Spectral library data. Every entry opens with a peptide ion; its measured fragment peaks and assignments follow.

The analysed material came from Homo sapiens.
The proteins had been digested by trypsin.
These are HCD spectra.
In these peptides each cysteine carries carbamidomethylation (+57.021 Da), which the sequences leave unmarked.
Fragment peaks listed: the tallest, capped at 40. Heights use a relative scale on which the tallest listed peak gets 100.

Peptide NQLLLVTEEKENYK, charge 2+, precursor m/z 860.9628
129.102   17 "y1-H2O"
132.076   18
147.113   12 "y1"
226.082   22 "b2-NH3"
243.109   98 "b2"
244.165   38
261.160   11
329.221   8
339.166   12 "b3-NH3"
356.192   100 "b3"
443.266   8
469.277   36 "b4"
470.288   12
476.288   9
486.273   22
500.288   13
501.300   12
504.283   18
518.298   9
529.334   9
553.264   9 "y4"
571.360   14
582.358   15 "b5"
589.374   16
599.354   29
617.366   19
681.358   10 "y5"
802.889   14
803.385   15
810.403   10 "y6"
826.452   11
826.953   15
847.961   11
939.443   9 "y7"
1040.487   51 "y8"
1139.554   43 "y9"
1252.640   48 "y10"
1365.723   31 "y11"
1367.746   11
1478.815   13 "y12"
Confidence: 0.99

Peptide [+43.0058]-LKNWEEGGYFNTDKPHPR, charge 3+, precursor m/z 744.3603
159.092   42 "W immonium"
218.150   23
229.118   32
242.150   24
268.165   36 "b2-NH3"
272.171   53 "y2"
273.135   32 "int NW-CO"
285.191   50 "b2"
301.130   28 "int NW"
342.202   64
382.207   26 "b3-NH3"
399.235   19 "b3"
404.228   60
506.284   90 "y4"
517.313   20
528.281   34
599.320   20
630.396   19
634.376   66 "y5"
635.388   21
694.839   52 "y12(2+)"
730.357   16
750.351   17 "y13-H2O(2+)"
750.856   22 "y13-H2O(2+) M+1"
759.360   51 "y13(2+)"
814.877   19 "y14-H2O(2+)"
815.377   24 "y14-H2O(2+) M+1"
823.880   48 "y14(2+)"
824.382   57 "y14(2+) M+1"
850.449   18 "y7"
889.364   18
916.922   34 "y15(2+)"
917.420   53 "y15(2+) M+1"
964.498   31 "y8"
965.445   27
965.933   21
973.942   74 "y16(2+)"
974.442   100 "y16(2+) M+1"
1111.566   24 "y9"
1244.693   19
Confidence: 0.99

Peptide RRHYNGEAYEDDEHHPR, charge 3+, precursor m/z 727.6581
175.119   9 "y1"
255.146   7 "y2-NH3"
262.140   10
272.172   23 "y2"
409.232   10 "y3"
448.711   7 "b7-NH3(2+)"
457.225   24 "b7(2+)"
484.232   7 "b8-NH3(2+)"
546.291   19 "y4"
637.607   5
638.796   9 "b10(2+)"
669.937   15
675.335   26 "y5"
696.309   42 "b11(2+)"
707.657   9
713.985   7
716.314   12
719.367   7
721.658   32 "parent-H2O(3+)"
721.985   100 "parent-NH3(3+)"
753.821   44 "b12(2+)"
765.884   10
766.380   11
790.361   23 "y6"
818.347   18 "b13(2+)"
873.376   5
874.338   6
876.771   7
878.864   6
886.877   10 "b14(2+)"
905.390   11 "y7"
935.384   5
941.403   6
946.891   6 "b15-NH3(2+)"
955.402   12 "b15(2+)"
955.908   15 "b15(2+) M+1"
1013.442   7
1034.422   6 "y8"
1197.477   8
1268.533   10 "y10"
Confidence: 0.99

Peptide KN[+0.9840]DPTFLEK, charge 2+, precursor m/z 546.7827
129.102   79 "y1-H2O"
130.086   23 "y1-NH3"
136.076   24
143.118   14
147.113   34 "y1"
171.112   28
187.144   16
215.139   15
226.118   13 "b2-H2O"
244.129   13 "b2"
258.144   24 "y2-H2O"
262.085   14
276.155   19 "y2"
284.009   17
295.155   19
359.155   49 "b3"
375.168   17
389.239   17 "y3"
433.216   51
452.723   12
454.974   17
461.234   14
473.716   24
513.279   15
529.267   13
538.268   44 "parent-NH3(2+)"
588.303   13 "int PTFLE"
659.382   31
704.318   21 "b6"
734.406   100 "y6"
773.428   64
780.344   13
817.402   15 "b7"
849.435   31 "y7"
856.464   14
862.497   16
881.397   42
921.465   14
946.449   18 "b8"
964.461   67 "y8"
Confidence: 0.99